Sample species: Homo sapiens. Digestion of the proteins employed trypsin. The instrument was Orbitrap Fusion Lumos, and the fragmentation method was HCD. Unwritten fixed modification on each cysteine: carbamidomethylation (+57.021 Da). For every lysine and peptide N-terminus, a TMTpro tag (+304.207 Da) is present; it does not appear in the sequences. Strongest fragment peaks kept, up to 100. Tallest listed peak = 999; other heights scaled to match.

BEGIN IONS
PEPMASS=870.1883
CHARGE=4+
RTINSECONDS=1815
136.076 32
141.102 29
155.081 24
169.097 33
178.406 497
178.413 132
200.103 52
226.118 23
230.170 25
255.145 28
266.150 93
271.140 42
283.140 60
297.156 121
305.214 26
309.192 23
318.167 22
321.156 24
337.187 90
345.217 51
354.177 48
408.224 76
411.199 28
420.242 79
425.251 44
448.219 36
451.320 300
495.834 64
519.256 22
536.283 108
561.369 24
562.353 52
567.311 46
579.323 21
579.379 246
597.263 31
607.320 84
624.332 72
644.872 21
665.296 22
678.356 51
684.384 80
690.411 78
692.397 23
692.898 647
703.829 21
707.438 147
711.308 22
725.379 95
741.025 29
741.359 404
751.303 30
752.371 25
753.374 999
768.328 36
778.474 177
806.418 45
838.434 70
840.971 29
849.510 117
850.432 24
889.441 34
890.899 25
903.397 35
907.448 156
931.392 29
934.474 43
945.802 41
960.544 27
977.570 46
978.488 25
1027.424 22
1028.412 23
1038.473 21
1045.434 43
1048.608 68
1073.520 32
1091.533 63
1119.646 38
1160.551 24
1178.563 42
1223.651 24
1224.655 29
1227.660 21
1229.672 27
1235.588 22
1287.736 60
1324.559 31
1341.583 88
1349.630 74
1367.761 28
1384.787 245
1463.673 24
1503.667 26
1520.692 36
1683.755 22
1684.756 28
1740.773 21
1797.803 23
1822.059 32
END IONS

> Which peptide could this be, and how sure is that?
DFGEPGPSSGNGGGYGGPAQPPAAAQAAQQK - 99%

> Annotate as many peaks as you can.
136.076 [Y immonium] | 141.102 [PA-CO internal] | 155.081 [PG internal] | 169.097 [PA internal] | 200.103 [AQ internal] | 226.118 [QP internal] | 266.150 [PPA internal] | 271.140 [AAQ internal] | 283.140 [GGPA internal] | 297.156 [PAQ internal] | 305.214 [intact tag] | 337.187 [PPAA internal] | 354.177 [GPAQ internal] | 408.224 [PPAAA internal] | 420.242 [b_1+] | 451.320 [y_1+] | 536.283 [PPAAAQ internal] | 561.369 [y_2-H2O+] | 562.353 [y_2-NH3+] | 567.311 [b_2+] | 579.379 [y_2+] | 624.332 [b_3+] | 684.384 [y_11-NH3++] | 690.411 [y_3-NH3+] | 692.898 [y_11++] | 707.438 [y_3+] | 725.379 [a_4+] | 753.374 [b_4+] | 778.474 [y_4+] | 840.971 [y_14++] | 849.510 [y_5+] | 850.432 [b_5+] | 889.441 [b_6-H2O+] | 907.448 [b_6+] | 960.544 [y_6-NH3+] | 977.570 [y_6+] | 1048.608 [y_7+] | 1073.520 [b_8-H2O+] | 1091.533 [b_8+] | 1119.646 [y_8+] | 1160.551 [b_9-H2O+] | 1178.563 [b_9+] | 1235.588 [b_10+] | 1287.736 [y_10+] | 1349.630 [b_11+] | 1367.761 [y_11-NH3+] | 1384.787 [y_11+] | 1463.673 [b_13+] | 1503.667 [b_14-NH3+] | 1520.692 [b_14+] | 1683.755 [b_15+] | 1684.756 [b_15+ isotope] | 1740.773 [b_16+] | 1797.803 [b_17+]

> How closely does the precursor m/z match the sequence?
Against the calculated m/z of 870.1874, the error is +1.0 ppm.

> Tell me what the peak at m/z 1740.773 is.
Ion b_16+ is the peak at m/z 1740.773: the first 16 residues (DFGEPGPSSGNGGGYG), charge 1+.

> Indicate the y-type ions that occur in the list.
y1, y2, y3, y4, y5, y6, y7, y8, y10, y11 and y14.